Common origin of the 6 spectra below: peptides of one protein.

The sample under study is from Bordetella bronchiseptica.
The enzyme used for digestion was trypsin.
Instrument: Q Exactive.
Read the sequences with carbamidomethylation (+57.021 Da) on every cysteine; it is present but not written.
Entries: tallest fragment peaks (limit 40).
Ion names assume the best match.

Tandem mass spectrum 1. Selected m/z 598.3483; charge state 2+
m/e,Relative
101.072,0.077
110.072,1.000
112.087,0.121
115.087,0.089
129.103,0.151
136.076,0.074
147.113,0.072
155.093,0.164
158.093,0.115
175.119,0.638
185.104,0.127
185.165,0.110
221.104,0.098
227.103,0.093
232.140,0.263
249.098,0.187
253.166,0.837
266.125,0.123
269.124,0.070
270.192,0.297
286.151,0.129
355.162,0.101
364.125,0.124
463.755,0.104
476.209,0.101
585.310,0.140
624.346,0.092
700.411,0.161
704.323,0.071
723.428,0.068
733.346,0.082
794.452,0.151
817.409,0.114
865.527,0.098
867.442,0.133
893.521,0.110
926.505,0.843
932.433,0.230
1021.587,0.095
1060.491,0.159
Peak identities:
| m/z | ion |
|---|---|
| 926.505 | y8 |
| 253.166 | b2-NH3 |
| 175.119 | y1 |
| 270.192 | b2 |
| 700.411 | y6 |
| 794.452 | b7 |
| 286.151 | y2-NH3 |
| 112.087 | R-NH3 immonium |
| 158.093 | y1-NH3 |
| 893.521 | b8 |
| 463.755 | y8++ |
| 355.162 | int(PEQ) |
| 865.527 | a8 |
| 1021.587 | b9 |
| 227.103 | int(PE) |
| 624.346 | b5 |
| 101.072 | Q immonium |
Leading candidate: IRPEQVAVQR
Reliability: 99%
Looks chimeric with: HQDILDEDGR [z=2] - y2 232.140, b2 266.125, y4 476.209, y6 704.323, y7 817.409, y8 932.433, y9 1060.491

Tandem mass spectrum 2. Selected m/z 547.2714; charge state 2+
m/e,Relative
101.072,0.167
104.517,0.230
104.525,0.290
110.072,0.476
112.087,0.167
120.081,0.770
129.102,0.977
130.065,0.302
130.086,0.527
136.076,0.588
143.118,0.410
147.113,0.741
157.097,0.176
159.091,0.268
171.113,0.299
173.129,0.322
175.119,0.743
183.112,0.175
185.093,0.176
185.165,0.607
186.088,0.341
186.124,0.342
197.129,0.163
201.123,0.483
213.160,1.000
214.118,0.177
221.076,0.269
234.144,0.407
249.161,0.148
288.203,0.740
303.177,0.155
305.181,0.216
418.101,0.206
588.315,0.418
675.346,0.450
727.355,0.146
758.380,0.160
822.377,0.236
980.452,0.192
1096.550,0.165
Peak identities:
| m/z | ion |
|---|---|
| 129.102 | y1-H2O |
| 147.113 | y1 |
| 130.086 | y1-NH3 |
| 675.346 | y6 |
| 588.315 | y5 |
| 143.118 | a2 |
| 234.144 | y2 |
| 171.113 | b2 |
| 159.091 | W immonium |
| 822.377 | y7 |
| 305.181 | y3 |
| 980.452 | y9 |
| 758.380 | y7-CH4SO |
Leading candidate: LGTM(+15.99)SPWASK
Reliability: 99%

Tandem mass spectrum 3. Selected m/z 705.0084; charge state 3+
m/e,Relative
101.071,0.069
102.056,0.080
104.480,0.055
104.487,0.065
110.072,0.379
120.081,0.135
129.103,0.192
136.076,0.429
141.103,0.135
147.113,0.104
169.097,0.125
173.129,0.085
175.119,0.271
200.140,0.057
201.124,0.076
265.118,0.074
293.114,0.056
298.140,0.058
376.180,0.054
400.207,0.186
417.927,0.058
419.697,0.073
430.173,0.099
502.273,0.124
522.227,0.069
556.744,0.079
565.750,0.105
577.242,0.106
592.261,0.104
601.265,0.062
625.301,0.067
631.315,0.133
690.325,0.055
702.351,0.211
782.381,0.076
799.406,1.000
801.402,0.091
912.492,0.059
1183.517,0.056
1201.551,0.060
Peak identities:
| m/z | ion |
|---|---|
| 799.406 | y7 |
| 136.076 | Y immonium |
| 110.072 | H immonium |
| 175.119 | y1 |
| 702.351 | y6 |
| 400.207 | y7++ |
| 141.103 | int(PA-CO) |
| 120.081 | F immonium |
| 631.315 | y5 |
| 169.097 | int(PA) |
| 502.273 | y4 |
| 577.242 | b4 |
| 565.750 | b9++ |
| 592.261 | b10-H2O++ |
| 430.173 | b3 |
| 102.056 | E immonium |
| 556.744 | b9-H2O++ |
| 782.381 | y7-NH3 |
| 265.118 | a2 |
| 101.071 | Q immonium |
| 522.227 | b8++ |
| 601.265 | b10++ |
| 912.492 | y8 |
| 298.140 | int(PAE) |
| 293.114 | b2 |
| 1183.517 | b10-H2O |
| 690.325 | b5 |
Leading candidate: YEHFIHTDSALPAEQQAR
Reliability: 99%

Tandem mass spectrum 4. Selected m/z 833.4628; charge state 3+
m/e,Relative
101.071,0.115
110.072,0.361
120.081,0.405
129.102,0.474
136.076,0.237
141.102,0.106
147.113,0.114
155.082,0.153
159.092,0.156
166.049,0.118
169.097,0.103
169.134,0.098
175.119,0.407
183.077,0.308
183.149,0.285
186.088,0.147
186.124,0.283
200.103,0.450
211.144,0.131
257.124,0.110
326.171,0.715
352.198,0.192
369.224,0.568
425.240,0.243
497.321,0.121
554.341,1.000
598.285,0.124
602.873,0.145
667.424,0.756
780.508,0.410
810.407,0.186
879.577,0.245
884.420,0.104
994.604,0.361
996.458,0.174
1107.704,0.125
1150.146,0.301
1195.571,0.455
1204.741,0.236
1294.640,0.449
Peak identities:
| m/z | ion |
|---|---|
| 554.341 | y5 |
| 667.424 | y6 |
| 326.171 | int(PID) |
| 369.224 | y3 |
| 1195.571 | b11 |
| 200.103 | b2 |
| 1294.640 | b12 |
| 780.508 | y7 |
| 175.119 | y1 |
| 994.604 | y9 |
| 183.077 | b2-NH3 |
| 1150.146 | y21++ |
| 183.149 | int(PI-CO) |
| 186.124 | int(GK) |
| 879.577 | y8 |
| 425.240 | int(DVPI) |
| 1204.741 | y11 |
| 352.198 | y3-NH3 |
| 810.407 | b15++ |
| 186.088 | int(QG) |
| 602.873 | y11++ |
| 211.144 | int(PI) |
| 598.285 | b11++ |
| 497.321 | y4 |
| 101.071 | Q immonium |
| 257.124 | b3 |
| 884.420 | b8 |
Leading candidate: AQGENEVRPVDVPIDVILGKPPR
Reliability: 99%

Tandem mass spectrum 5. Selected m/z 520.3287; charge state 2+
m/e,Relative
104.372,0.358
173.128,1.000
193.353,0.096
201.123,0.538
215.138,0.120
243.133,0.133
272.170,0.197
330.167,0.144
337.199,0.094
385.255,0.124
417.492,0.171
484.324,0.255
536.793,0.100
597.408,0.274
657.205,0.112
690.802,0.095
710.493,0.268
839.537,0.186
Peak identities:
| m/z | ion |
|---|---|
| 173.128 | a2 |
| 201.123 | b2 |
| 597.408 | y5 |
| 710.493 | y6 |
| 484.324 | y4 |
| 272.170 | y2 |
| 839.537 | y7 |
| 330.167 | b3 |
| 243.133 | int(LE) |
| 385.255 | y3 |
| 215.138 | int(LE-CO) |
Leading candidate: SLELLVIPR
Reliability: 99%

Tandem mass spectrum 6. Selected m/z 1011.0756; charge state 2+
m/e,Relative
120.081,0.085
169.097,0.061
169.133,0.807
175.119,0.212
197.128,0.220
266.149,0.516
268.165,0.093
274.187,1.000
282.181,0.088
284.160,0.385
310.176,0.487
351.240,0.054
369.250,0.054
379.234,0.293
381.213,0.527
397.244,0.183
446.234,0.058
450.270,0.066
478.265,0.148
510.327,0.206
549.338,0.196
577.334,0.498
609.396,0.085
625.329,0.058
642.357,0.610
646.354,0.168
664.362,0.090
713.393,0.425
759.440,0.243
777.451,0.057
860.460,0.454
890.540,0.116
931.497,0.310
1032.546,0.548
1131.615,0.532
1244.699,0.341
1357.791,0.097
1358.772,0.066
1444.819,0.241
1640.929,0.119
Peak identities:
| m/z | ion |
|---|---|
| 274.187 | y2 |
| 169.133 | int(PV-CO) |
| 642.357 | y6 |
| 1032.546 | y10 |
| 1131.615 | y11 |
| 381.213 | b4 |
| 266.149 | int(PVS-H2O) |
| 577.334 | b6 |
| 310.176 | b3 |
| 860.460 | y8 |
| 713.393 | y7 |
| 284.160 | int(PVS) |
| 1244.699 | y12 |
| 931.497 | y9 |
| 759.440 | b8-H2O |
| 1444.819 | y14 |
| 197.128 | int(PV) |
| 175.119 | y1 |
| 510.327 | int(PVSLI) |
| 549.338 | a6 |
| 397.244 | int(PVSL) |
| 646.354 | b7-H2O |
| 478.265 | b5 |
| 1640.929 | y16 |
| 890.540 | b9 |
| 1357.791 | y13 |
| 268.165 | int(VAP) |
| 664.362 | b7 |
| 282.181 | a3 |
| 120.081 | F immonium |
| 609.396 | int(PVSLIV) |
| 450.270 | a5 |
| 169.097 | int(AP) |
| 625.329 | y6-NH3 |
| 446.234 | y4 |
| 777.451 | b8 |
Leading candidate: (-17.03)-QVVAPVSLIVTAFAPVGDVR
Reliability: 99%

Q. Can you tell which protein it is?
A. Phosphoribosylformylglycinamidine synthase (purL, A0ABR4RA34).

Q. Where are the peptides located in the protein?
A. YEHFIHTDSALPAEQQAR (39-56), SLELLVIPR (74-82), LGTMSPWASK (83-92), AQGENEVRPVDVPIDVILGKPPR (616-638), QVVAPVSLIVTAFAPVGDVR (819-838), IRPEQVAVQR (954-963).

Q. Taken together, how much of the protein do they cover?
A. Out of 1348 residues, 90; that is 7%.